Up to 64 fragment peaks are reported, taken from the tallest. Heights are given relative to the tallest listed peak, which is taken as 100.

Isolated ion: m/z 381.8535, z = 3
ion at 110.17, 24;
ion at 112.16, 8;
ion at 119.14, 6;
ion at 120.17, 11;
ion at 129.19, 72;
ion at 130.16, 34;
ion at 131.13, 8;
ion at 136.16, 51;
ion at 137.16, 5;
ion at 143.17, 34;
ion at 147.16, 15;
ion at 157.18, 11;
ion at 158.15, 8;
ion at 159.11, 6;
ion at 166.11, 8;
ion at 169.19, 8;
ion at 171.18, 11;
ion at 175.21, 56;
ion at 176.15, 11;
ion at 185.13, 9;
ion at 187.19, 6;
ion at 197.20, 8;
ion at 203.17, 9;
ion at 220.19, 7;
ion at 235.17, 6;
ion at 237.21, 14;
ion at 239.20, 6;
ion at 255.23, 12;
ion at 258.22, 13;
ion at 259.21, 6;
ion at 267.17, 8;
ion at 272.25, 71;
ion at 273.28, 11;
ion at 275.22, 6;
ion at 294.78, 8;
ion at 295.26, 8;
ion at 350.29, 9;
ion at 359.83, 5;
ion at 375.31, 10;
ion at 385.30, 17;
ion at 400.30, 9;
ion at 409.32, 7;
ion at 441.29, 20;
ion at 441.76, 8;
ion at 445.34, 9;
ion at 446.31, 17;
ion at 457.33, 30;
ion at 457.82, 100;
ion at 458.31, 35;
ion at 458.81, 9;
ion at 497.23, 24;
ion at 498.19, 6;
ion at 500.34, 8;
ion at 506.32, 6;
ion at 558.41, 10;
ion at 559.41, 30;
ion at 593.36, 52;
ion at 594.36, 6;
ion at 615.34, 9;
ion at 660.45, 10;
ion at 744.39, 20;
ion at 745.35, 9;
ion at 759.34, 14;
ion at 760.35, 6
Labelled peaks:
m/z 175.21: y1 +R
m/z 272.25: y2 +P
m/z 385.30: y3 +L
m/z 500.34: y4 +D
m/z 615.34: y5 +D
m/z 744.39: y6 +E
m/z 441.29: y7++ +H
m/z 400.30: b3 +YVH
m/z 759.34: b6 +EDD
m/z 157.18: y1-H2O
m/z 255.23: y2-NH3
m/z 235.17: a2
m/z 110.17: immonium H
m/z 136.16: immonium Y
m/z 745.35: y6 isotope
m/z 760.35: b6 isotope
Candidate: YVHEDDLPR
Probability correct: 99%
Other contenders: none close
PTMs: none | Elemental formula: C50H74N14O17 | Calculated mass: 1142.5356 Da | Share of listed intensity explained: 31% | Bond coverage: 7 of 8 | Protein: Sulfite reductase (Ferredoxin) (Nmar_0679, A9A486) | Position in protein: 387-395 | Residues whose order the peaks leave open: Y1-V2

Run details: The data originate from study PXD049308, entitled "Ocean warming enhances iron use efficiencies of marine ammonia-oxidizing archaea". The biological source of the sample is Nitrosopumilus maritimus SCM1. Conditions of this sample: strain: SCM1; material: whole cells; medium: trace metal clean medium with 1 mM ammonia. Digest: trypsin. Spectra were acquired on Orbitrap Fusion. Low-resolution MS/MS; allow 0.5 m/z on fragment masses.